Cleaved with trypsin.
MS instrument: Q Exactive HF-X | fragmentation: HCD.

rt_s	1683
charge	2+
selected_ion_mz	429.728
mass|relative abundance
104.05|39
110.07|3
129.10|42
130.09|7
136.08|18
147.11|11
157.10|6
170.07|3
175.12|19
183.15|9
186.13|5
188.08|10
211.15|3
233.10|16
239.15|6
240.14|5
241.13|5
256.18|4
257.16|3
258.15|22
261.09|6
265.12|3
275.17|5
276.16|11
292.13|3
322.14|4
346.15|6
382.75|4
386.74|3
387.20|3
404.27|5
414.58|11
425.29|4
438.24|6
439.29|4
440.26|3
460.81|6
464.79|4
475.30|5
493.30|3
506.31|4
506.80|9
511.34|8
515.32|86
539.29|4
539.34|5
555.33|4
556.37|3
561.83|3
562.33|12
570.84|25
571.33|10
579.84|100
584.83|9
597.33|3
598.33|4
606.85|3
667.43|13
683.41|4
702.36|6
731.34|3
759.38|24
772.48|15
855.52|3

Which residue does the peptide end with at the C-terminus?
Lysine (K)

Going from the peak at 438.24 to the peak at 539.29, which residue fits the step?
That is a gap of 101.05, so it matches threonine (T) (residue mass 101.05).

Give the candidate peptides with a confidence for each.
  VGYTYQK - secure, 99%

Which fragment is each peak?
129.10 a2, 130.09 y1-NH3, 136.08 imm. Y, 147.11 y1, 157.10 b2, 257.16 y2-H2O, 258.15 y2-NH3, 275.17 y2, 322.14 GYT internal, 438.24 y3, 539.29 y4, 702.36 y5, 759.38 y6

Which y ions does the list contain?
y1, y2, y3, y4, y5 and y6.